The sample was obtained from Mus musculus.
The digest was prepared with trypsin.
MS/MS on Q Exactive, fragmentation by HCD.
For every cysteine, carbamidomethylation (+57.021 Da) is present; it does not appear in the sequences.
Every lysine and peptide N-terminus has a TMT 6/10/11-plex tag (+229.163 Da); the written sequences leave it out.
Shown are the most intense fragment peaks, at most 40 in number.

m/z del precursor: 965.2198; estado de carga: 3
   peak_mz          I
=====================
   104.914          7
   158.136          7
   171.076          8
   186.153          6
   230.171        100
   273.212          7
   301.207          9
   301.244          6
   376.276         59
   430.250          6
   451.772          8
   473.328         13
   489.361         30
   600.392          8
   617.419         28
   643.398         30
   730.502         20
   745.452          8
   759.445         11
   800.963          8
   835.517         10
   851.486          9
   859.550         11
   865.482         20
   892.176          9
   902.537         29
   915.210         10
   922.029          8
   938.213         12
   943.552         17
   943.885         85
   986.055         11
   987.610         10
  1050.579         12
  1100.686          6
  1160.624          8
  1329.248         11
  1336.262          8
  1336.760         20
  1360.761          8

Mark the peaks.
{"230.171": "cleaved tag", "943.885": "prec-CH4SO^3+", "376.276": "y1", "489.361": "y2", "902.537": "b4", "617.419": "y3", "730.502": "y4", "859.550": "y5", "759.445": "b7^2+", "987.610": "y6", "301.207": "b1", "451.772": "b4^2+", "600.392": "y3-NH3", "1160.624": "b6", "273.212": "a1", "1100.686": "y7", "430.250": "b2"}

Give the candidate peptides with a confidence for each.
AQ(deam)KDEEKM(ox)EIQEIQLK
ID confidence: 99%

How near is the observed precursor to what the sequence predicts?
Calculation gives m/z 965.2169, hence an error of +3.0 ppm.

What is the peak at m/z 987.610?
The m/z 987.610 peak is y6, meaning the last 6 residues (QEIQLK), charge 1+.

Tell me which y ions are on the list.
y1, y2, y3, y4, y5, y6 and y7.